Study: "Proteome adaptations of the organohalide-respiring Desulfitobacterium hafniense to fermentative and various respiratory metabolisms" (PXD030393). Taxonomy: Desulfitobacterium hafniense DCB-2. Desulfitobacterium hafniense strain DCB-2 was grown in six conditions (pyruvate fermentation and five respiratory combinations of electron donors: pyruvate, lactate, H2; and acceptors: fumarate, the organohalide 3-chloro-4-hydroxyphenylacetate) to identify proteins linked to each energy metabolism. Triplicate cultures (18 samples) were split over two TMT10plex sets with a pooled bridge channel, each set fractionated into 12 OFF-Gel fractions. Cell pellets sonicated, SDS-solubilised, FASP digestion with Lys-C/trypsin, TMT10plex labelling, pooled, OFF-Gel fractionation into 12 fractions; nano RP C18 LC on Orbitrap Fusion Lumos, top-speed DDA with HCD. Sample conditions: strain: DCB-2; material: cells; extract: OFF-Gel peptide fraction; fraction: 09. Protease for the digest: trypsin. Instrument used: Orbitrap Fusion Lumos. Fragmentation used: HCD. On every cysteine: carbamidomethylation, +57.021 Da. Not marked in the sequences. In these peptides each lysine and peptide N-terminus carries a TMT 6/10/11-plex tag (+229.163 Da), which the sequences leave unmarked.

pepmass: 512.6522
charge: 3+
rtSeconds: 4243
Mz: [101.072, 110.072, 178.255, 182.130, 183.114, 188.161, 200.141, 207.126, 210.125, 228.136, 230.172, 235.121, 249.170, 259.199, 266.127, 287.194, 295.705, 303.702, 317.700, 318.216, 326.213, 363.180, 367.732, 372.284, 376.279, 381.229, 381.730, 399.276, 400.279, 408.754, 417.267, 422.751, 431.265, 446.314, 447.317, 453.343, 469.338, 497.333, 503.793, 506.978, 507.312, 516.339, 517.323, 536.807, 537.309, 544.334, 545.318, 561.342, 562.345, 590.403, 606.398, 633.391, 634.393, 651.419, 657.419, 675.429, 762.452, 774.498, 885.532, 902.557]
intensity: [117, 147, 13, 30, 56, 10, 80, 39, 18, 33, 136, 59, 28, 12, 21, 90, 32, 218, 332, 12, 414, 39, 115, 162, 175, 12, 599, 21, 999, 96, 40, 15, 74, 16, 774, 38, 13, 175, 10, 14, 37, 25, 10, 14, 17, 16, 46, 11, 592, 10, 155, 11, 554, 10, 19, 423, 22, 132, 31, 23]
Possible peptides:
1. GIPHQVLN[Deamidated]AK (secure, 99%)
PTMs: deamidation on N8 | Chemical formula: C64[13C]8H120N16[15N]2O18 | Calculated monoisotopic mass: 1534.9237 Da | Share of listed intensity explained: 83% | Bonds covered: 9 of 9 | From protein: Protein translocase subunit SecA (secA, Q24MT3) | Location: 452-461 | Protein's organism: Desulfitobacterium hafniense | Neutral mass: 1534.935 Da
Peak labels:
376.279 y1
447.317 y2
562.345 y3
675.429 y4
774.498 y5
902.557 y6
287.194 b1
400.279 b2
497.333 b3
634.393 b4
317.700 b4++
762.452 b5
381.730 b5++
431.265 b6++
545.318 b8++
544.334 y3-H2O
657.419 y4-H2O
885.532 y6-NH3
422.751 b6-NH3++
536.807 b8-NH3++
259.199 a1
372.284 a2
469.338 a3
606.398 a4
506.978 p-NH3+++
200.141 int(QV-CO)
207.126 int(PH-CO)
228.136 int(QV)
235.121 int(PH)
266.127 int(HQ)
363.180 int(PHQ)
101.072 imm. Q
110.072 imm. H
230.172 intact tag
537.309 b8-NH3++ 13C